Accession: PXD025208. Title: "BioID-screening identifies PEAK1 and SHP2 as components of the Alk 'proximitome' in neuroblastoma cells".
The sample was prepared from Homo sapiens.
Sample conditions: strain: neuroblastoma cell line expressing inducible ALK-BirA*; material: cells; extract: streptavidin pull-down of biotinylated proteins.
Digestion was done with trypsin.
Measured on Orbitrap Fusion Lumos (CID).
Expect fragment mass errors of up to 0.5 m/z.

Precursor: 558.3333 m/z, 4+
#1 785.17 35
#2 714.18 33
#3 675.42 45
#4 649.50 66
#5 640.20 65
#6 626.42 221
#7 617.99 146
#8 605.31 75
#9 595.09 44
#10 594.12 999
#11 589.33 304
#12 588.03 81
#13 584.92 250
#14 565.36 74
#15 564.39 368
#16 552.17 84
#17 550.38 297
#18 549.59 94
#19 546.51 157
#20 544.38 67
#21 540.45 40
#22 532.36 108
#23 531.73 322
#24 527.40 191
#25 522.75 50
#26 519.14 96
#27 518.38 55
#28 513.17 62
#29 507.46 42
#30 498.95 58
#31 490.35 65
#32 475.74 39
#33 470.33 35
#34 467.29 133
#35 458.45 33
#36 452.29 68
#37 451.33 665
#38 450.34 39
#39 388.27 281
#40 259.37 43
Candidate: K(+304.21)LEEEEDGK(+304.21)LK(+304.21) [0.55]; alternatively (+304.21)-KLEEEEDGK(+304.21)LK(+304.21) [0.40]
Same sequence; the site is what is uncertain.
Taxon: Homo sapiens
Precursor neutral mass: 2229.304 Da
Annotation (top candidate): 451.33 -> y1, 564.39 -> y2, 498.95 -> y3 2+, 527.40 -> y4 2+, 584.92 -> y5 2+, 649.50 -> y6 2+, 714.18 -> y7 2+, 546.51 -> b2, 675.42 -> b3, 467.29 -> b5 2+, 531.73 -> b6 2+, 589.33 -> b7 2+, 617.99 -> b8 2+, 594.12 -> b10 3+, 518.38 -> a2, 452.29 -> y1 iso1, 565.36 -> y2 iso1